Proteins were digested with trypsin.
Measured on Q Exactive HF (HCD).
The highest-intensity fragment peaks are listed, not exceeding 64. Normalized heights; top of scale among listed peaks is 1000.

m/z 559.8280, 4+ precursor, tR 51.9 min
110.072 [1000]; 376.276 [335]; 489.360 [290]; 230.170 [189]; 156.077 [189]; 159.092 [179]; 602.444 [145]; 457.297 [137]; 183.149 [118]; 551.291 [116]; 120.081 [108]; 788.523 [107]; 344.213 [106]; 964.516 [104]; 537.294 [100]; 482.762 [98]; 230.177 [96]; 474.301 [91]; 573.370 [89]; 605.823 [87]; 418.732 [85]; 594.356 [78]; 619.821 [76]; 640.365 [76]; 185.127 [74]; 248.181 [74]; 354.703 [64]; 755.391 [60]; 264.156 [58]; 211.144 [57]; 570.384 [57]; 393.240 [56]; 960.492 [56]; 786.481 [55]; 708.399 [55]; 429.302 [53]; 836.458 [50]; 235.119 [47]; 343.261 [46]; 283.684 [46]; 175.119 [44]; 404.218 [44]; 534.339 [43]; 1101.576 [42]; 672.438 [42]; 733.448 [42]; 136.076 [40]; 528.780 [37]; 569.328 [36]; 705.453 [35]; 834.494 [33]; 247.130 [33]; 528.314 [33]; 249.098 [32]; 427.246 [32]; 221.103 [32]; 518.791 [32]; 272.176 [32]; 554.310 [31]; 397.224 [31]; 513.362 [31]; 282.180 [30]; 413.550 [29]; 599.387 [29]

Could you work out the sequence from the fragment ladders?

The precursor m/z of 559.8280 at charge 4+ translates to a neutral mass of 2235.283 Da.

With water plus a proton (19.018) as the starting point, the y ladder from the C-terminus reads:
y1 376.276: +357.258 = K(+229.16)
y2 489.360: +113.084 = L/I
y3 602.444: +113.084 = L/I
y4 788.523: +186.079 = W
Mass difference, last y ion to MH+: 1447.77 = an unread stretch

Take a proton (1.007) as the start and read the b series from the N-terminus:
b1 344.213: +343.206 = N with the terminal +229.16
b2 457.297: +113.084 = L/I
b3 594.356: +137.059 = H
b4 708.399: +114.043 = N
b5 836.458: +128.059 = Q
b6 964.516: +128.058 = Q
b7 1101.576: +137.060 = H

Joining the ladders at b 1101.576 and y 788.523: 347.20 = an unread stretch

The steps fix [TMT6plex]-NLHNQQH[347.20 Da]WLLK[TMT6plex], where a mass stands for residues that they leave open. Mass does not tell L from I, so L stands for either.

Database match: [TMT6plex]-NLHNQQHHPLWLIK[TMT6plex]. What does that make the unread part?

347.20 = HPL (calculated 347.196)
Whole peptide: calculated 2235.279 Da, measured 2235.283.

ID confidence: 0.99
Annotation: {"imm(H)": 110.072, "imm(W)": 159.092, "PL-CO internal": 183.149, "PL internal": 211.144, "cleaved tag": 230.170, "HP internal": 235.119, "b1": 344.213, "b4^2": 354.703, "y1": 376.276, "PLW internal": 397.224, "b8^3": 413.550, "b5^2": 418.732, "a2": 429.302, "b2": 457.297, "b6^2": 482.762, "y2": 489.360, "b7^2": 551.291, "b3": 594.356, "y3": 602.444, "b8^2": 619.821, "b4": 708.399, "y4": 788.523, "b5": 836.458, "b6": 964.516, "b7": 1101.576}